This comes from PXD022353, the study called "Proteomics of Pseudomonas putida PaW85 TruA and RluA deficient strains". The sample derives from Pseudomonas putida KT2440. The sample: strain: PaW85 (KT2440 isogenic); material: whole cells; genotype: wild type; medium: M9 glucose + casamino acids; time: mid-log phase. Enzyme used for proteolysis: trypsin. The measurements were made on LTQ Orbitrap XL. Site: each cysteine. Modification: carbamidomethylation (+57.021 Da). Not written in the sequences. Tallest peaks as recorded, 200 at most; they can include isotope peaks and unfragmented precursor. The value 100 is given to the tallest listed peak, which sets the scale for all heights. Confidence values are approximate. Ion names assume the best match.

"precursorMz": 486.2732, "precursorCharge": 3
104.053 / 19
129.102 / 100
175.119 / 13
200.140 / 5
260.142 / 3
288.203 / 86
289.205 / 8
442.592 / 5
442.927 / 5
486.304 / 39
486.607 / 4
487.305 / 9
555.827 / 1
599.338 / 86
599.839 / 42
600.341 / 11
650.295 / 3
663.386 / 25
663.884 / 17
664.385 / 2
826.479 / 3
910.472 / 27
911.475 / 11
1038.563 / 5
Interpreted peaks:
288.203,y2
599.338,y10²⁺
599.839,y10²⁺ iso1
663.386,y11²⁺
104.053,immonium M
663.884,y11²⁺ iso1
175.119,y1
600.341,y10²⁺ iso2
289.205,y2 iso1
442.592,y11³⁺
442.927,y11³⁺ iso1
826.479,y7
260.142,b2
664.385,y11²⁺ iso2
555.827,y9²⁺
Candidate: MKSQRPVNLDLR (99%)
Chemical formula: C61H109N21O18S
Matched intensity: 62%
Cleavages seen: 6 of 11
Neutral mass: 1455.798 Da